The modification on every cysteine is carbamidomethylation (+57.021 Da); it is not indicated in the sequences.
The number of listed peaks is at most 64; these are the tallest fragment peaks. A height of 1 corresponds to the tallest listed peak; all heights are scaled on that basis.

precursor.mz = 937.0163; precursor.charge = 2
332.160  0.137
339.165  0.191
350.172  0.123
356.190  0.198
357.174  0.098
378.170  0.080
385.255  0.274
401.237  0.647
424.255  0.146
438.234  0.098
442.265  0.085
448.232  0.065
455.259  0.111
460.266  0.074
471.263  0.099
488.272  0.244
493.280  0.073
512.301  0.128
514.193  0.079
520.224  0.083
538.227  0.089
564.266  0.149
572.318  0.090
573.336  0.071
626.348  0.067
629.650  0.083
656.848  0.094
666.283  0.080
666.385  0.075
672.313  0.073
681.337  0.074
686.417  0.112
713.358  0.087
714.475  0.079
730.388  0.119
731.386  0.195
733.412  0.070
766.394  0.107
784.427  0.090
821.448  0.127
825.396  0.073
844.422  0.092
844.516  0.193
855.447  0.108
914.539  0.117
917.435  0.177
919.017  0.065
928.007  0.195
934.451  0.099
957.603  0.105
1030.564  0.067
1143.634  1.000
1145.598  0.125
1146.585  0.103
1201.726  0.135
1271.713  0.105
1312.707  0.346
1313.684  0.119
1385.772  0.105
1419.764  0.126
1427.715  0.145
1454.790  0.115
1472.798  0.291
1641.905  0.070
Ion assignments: 1143.634 y10, 572.318 y10++, 1271.713 y11, 356.190 b3, 455.259 b4, 730.388 b6, 1454.790 b13, 339.165 b3-NH3, 438.234 b4-NH3, 713.358 b6-NH3, 928.007 p-H2O++
Match: QNIVFQPPLGNFVLMR (0.90)
Formula: C87H137N23O21S; Error: +5.4 ppm; Intensity explained: 26%; Observed mass: 1872.018 Da; Order not fixed by the main ion series: Q1-I3, P7-V13, L14-R16

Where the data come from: Biological source: Arabidopsis thaliana. The sample: extract: IgG bead affinity purification, in-gel tryptic digest. Proteins were proteolysed with trypsin. Instrument | maXis.